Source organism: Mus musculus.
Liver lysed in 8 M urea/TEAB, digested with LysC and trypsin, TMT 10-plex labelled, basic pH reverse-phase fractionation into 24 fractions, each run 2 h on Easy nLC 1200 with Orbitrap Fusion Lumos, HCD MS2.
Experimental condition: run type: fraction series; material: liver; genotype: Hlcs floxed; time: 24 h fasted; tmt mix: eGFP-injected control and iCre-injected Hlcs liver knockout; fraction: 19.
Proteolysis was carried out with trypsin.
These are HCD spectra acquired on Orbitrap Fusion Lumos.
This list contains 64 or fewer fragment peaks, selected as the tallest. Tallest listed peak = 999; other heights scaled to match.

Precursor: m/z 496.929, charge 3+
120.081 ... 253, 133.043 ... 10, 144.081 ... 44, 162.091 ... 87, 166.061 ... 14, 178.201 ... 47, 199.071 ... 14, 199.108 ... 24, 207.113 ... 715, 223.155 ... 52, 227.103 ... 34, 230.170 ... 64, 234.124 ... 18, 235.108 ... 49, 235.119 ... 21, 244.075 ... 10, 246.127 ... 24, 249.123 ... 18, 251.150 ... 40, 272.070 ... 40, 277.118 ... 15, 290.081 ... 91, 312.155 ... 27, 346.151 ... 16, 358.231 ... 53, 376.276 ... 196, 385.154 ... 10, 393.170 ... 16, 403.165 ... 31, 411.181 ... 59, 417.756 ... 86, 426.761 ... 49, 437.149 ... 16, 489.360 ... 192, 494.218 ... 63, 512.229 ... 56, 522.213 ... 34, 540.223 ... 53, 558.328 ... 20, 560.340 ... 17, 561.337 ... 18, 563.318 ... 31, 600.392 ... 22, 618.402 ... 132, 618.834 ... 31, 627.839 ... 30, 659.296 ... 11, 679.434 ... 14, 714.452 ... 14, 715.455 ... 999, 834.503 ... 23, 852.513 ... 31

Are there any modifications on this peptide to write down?
Yes. Modification entry: carbamidomethylation on C4 and a TMT 6/10/11-plex tag on K10.

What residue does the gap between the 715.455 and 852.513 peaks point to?
Peak-to-peak difference 137.058; matches histidine (H), residue mass 137.059.

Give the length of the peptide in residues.
Length: 10 residues.

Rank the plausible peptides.
SFEC[+57.0215]LHPEIK[+229.1629] [99%]

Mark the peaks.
{"120.081": "immonium F", "133.043": "immonium C(cam)", "199.108": "int PE-CO", "207.113": "a2", "223.155": "int LH-CO", "227.103": "int PE", "230.170": "intact tag", "235.108": "b2", "235.119": "int HP", "249.123": "int FE-CO", "251.150": "int LH", "272.070": "int EC[+57.0215]-H2O", "277.118": "int FE", "290.081": "int EC[+57.0215]", "358.231": "y4²⁺", "376.276": "y1", "385.154": "int EC[+57.0215]L-H2O", "403.165": "int EC[+57.0215]L", "411.181": "int C[+57.0215]LH", "417.756": "y5-H2O²⁺", "426.761": "y5²⁺", "437.149": "int FEC[+57.0215]", "489.360": "y2", "540.223": "int EC[+57.0215]LH", "563.318": "y7²⁺", "600.392": "y3-H2O", "618.402": "y3", "618.834": "y8-H2O²⁺", "627.839": "y8²⁺", "715.455": "y4", "834.503": "y5-H2O", "852.513": "y5"}